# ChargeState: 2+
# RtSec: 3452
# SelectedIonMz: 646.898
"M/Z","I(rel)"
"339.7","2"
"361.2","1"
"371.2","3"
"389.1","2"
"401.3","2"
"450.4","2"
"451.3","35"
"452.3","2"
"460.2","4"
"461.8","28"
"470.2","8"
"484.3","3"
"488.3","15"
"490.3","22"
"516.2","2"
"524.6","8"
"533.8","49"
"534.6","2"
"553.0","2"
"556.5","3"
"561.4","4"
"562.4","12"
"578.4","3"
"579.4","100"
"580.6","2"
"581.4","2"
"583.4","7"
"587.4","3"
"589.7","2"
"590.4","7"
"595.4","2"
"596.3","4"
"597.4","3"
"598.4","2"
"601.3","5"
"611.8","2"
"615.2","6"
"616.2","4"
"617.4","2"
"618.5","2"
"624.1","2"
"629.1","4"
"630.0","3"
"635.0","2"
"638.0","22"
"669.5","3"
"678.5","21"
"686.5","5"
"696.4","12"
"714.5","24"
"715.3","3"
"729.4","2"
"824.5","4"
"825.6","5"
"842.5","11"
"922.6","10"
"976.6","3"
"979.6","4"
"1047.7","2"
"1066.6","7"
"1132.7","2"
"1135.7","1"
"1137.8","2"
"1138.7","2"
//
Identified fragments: b4 = 371.2; y1 = 451.3; y1 isotope = 452.3; y5++ = 461.8; y6++ = 490.3; y7++ = 533.8; y2-H2O = 561.4; y2-NH3 = 562.4; y2 = 579.4; y2 isotope = 580.6; a6 = 587.4; y8++ = 590.4; parent-H2O++ = 638.0; y3 = 678.5; b7-H2O = 696.4; b7 = 714.5; b7 isotope = 715.3; b8-H2O = 824.5; b8 = 842.5; y5 = 922.6; y6 = 979.6; y7 = 1066.6
Peptide: ILSGPFVQK(tmtpro)
Confidence in the match: almost certain
Could also be: -
Modifications: a TMTpro tag on K9; Chemical formula: C55[13C]7H102N12[15N]2O15; Share of listed intensity explained: 74%; Backbone bonds with an ion: 7 of 8; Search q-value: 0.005; Neutral mass: 1291.781 Da; Residues whose order the peaks leave open: P5-F6

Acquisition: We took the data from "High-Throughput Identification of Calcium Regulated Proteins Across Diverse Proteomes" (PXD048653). The sample was sourced from Homo sapiens. Experimental condition: strain: HEK293T; material: cell lysate, soluble fraction after heating; treatment: thermal gradient 42-62 °C (PISA); fraction: 2. Digestion: trypsin. Instrument = Orbitrap Eclipse; fragmentation = CID. MS2 resolution: low (0.5 m/z tolerance).